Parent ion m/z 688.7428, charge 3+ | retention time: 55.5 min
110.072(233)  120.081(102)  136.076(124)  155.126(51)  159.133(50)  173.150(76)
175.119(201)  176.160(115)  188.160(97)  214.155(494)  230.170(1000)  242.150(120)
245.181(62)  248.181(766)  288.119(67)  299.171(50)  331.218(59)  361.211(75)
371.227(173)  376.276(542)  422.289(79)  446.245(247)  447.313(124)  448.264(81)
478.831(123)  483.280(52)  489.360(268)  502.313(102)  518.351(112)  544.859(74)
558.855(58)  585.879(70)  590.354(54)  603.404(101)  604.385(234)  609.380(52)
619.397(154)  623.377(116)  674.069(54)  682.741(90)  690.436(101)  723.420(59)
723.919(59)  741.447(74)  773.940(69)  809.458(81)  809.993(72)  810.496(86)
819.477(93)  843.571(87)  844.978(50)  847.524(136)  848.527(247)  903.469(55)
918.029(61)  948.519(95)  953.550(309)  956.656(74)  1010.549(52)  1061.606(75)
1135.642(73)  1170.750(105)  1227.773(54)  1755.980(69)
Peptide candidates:
  [+229.1629]-TDLSK[+229.1629]LEEATAAK[+229.1629] [confident]
Modifications: a TMT 6/10/11-plex tag on the N-terminus, a TMT 6/10/11-plex tag on K5 and a TMT 6/10/11-plex tag on K13 | Mass error: -0.8 ppm | Matched intensity: 39% | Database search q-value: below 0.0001
Interpreted peaks: 230.17 is cleaved tag, 331.22 is b1, 376.28 is y1, 446.25 is b2, 447.31 is y2, 502.31 is b5++, 518.35 is y3, 558.86 is b6++, 619.40 is y4, 623.38 is b7++, 682.74 is precursor-H2O+++, 690.44 is y5, 723.42 is b9++, 723.92 is b9++ isotope, 773.94 is b10++, 809.46 is b11++, 809.99 is y11++, 810.50 is y11++ isotope, 819.48 is y6, 844.98 is b12++, 948.52 is y7, 1061.61 is y8

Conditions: organism=Synechococcus elongatus PCC 7942 = FACHB-805. Sample details: strain: PCC 7942; method: TMT labelling, nanoLC-MS/MS Q Exactive HF-X, HCD DDA; mixed conditions: uninduced, 2 h induced, 4 h induced degron system (3 replicates each). The peptides result from digestion with trypsin.